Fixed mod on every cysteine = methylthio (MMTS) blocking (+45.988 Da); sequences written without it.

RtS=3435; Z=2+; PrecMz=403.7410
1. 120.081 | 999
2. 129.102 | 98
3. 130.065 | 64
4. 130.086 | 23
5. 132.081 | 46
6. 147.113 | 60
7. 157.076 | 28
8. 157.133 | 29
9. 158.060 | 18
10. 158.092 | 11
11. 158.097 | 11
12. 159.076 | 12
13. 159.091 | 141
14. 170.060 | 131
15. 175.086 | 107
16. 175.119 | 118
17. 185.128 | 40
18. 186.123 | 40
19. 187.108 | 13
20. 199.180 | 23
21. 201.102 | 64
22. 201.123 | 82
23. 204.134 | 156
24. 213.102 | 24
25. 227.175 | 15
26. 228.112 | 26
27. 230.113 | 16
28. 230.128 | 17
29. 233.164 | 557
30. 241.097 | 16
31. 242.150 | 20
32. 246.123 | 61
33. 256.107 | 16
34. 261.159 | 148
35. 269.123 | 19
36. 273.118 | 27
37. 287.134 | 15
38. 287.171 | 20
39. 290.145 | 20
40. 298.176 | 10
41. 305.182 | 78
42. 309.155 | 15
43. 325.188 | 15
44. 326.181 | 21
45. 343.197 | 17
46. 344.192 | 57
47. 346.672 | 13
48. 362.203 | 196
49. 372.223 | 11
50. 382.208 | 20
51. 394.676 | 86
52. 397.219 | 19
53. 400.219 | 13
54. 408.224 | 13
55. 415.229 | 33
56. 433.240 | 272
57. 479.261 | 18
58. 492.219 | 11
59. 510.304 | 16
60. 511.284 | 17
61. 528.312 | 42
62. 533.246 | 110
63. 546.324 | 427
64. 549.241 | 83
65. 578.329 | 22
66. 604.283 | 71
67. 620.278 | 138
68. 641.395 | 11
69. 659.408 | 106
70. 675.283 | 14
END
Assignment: FLLAGTGK
Assignment confidence: high, 99%
PTMs: none | Theoretical neutral mass: 805.4698 Da | Bonds covered: 7 of 7 | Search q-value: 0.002 | Neutral mass: 805.467 Da | Stretches of unproven order: none
Fragment ions:
y1 +K: 147.113
y2 +G: 204.134
y3 +T: 305.182
y4 +G: 362.203
y5 +A: 433.240
y6 +L: 546.324
y7 +L: 659.408
b2 +FL: 261.159
y1-H2O: 129.102
y1-NH3: 130.086
y2-H2O: 186.123
y2-NH3: 187.108
y3-H2O: 287.171
y4-H2O: 344.192
y5-H2O: 415.229
y6-H2O: 528.312
y7-H2O: 641.395
a2: 233.164
LA-CO internal: 157.133
GT internal: 159.076
LA internal: 185.128
LL-CO internal: 199.180
LL internal: 227.175
AGT internal: 230.113
LAG internal: 242.150
AGTG internal: 287.134
LAGT internal: 343.197
imm F: 120.081

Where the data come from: The biological source of the sample is Marchantia polymorpha. The proteins were cleaved with trypsin. The measurements used Orbitrap Exploris 480 as the mass spectrometer and HCD for fragmentation.